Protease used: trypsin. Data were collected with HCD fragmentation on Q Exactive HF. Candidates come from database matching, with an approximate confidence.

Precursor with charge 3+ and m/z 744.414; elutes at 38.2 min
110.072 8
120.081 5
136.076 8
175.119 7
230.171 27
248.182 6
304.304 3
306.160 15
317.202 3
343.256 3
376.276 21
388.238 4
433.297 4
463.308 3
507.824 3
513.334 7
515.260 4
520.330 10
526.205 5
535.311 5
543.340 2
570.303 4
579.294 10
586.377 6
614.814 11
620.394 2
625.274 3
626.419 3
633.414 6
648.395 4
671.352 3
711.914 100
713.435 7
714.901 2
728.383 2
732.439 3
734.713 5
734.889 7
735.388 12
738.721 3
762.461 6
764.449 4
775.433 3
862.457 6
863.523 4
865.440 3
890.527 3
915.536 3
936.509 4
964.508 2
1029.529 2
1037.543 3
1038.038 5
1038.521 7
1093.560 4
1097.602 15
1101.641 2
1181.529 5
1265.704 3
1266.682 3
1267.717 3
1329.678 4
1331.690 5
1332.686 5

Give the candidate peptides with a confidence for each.
[TMT6plex]-IYHEQEQALQELGSK[TMT6plex] (fairly confident)

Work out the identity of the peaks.
immonium H = 110.07; immonium Y = 136.08; intact tag = 230.17; b1 = 343.26; y1 = 376.28; y2 = 463.31; b6(2+) = 515.26; y3 = 520.33; b7(2+) = 579.29; b8(2+) = 614.81; y4 = 633.41; b9(2+) = 671.35; b10(2+) = 735.39; prec-NH3(3+) = 738.72; y5 = 762.46; y6 = 890.53; b6 = 1029.53
Likely interfering peptide: [TMT6plex]-SAFLC[Carbamidomethyl]GVM[Oxidation]K[TMT6plex], 2+, precursor 743.91. Ions: b2 = 388.24; b3 = 535.31; b4 = 648.40; b6 = 865.44; b7 = 964.51